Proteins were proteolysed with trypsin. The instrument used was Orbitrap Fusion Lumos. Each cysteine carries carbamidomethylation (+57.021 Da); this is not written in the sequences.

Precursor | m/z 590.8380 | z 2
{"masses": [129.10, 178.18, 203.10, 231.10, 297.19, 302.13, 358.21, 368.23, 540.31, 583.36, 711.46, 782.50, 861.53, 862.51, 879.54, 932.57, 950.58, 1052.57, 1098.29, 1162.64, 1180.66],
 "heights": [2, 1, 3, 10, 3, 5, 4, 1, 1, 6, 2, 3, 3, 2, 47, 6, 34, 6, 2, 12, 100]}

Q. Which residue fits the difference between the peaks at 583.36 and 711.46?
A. Peak-to-peak difference 128.10; matches lysine (K), residue mass 128.09.

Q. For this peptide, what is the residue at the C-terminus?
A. Lysine [K].

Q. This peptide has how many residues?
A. 11 residues long.

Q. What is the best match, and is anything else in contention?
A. {"TEAPAKPKPNK": 0.99}

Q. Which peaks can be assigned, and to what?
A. 129.10 y1-H2O+; 203.10 a2+; 231.10 b2+; 297.19 internal-PAK; 302.13 b3+; 358.21 y3+; 368.23 internal-APAK; 540.31 y10++; 583.36 y5+; 711.46 y6+; 782.50 y7+; 862.51 y8-NH3+; 879.54 y8+; 950.58 y9+; 1180.66 prec+

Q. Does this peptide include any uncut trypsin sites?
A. None were missed.